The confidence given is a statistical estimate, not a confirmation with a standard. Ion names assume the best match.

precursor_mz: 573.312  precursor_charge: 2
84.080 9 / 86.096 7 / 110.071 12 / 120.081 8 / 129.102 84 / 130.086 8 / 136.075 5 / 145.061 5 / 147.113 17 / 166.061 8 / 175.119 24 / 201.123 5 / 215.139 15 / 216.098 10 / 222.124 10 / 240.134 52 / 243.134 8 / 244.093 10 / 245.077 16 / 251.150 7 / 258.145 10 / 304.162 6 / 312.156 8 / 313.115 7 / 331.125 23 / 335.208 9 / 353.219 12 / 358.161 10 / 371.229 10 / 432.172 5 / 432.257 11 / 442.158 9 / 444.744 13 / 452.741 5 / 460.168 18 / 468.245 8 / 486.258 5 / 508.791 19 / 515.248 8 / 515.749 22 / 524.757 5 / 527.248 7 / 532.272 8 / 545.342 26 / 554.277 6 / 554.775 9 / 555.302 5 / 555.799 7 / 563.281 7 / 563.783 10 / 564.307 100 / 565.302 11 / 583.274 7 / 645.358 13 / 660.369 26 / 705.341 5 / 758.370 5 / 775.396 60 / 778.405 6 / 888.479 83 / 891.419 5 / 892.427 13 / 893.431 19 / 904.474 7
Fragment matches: 175.119 is y1 +R; 304.162 is y2 +E; 432.257 is y3 +K; 545.342 is y4 +L; 660.369 is y5 +D; 775.396 is y6 +D; 888.479 is y7 +L; 444.744 is y7++; 508.791 is y8++ +K; 258.145 is b2 +EK; 371.229 is b3 +L; 486.258 is b4 +D; 758.370 is y6-NH3; 240.134 is b2-H2O; 353.219 is b3-H2O; 468.245 is b4-H2O; 583.274 is b5-H2O; 564.307 is p-H2O++; 84.080 is immonium K-NH3; 86.096 is immonium L/I
Putative peptide: EKLDDLKER [99%]
Modifications: none
Theoretical neutral mass: 1144.6088 Da
Precursor neutral mass: 1144.609 Da
Order taken from the database: none

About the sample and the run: Source organism: Prevotella intermedia ATCC 25611 = DSM 20706. Anaerobic culture 24 h; membrane, vesicle and culture fluid fractions; partial TFMS deglycosylation; SDS-PAGE into 12 gel segments, in-gel trypsin digestion; nanoLC-MS/MS on Orbitrap Fusion Lumos with FAIMS (-25/-45 V), HCD and targeted CID. Recorded for this sample: strain: ATCC 25611; medium: brain-heart infusion and tryptic soy broth with hemin, vitamin K and cysteine; time: 24 h growth. Proteins were subjected to digestion with trypsin. Instrument = Orbitrap Fusion Lumos.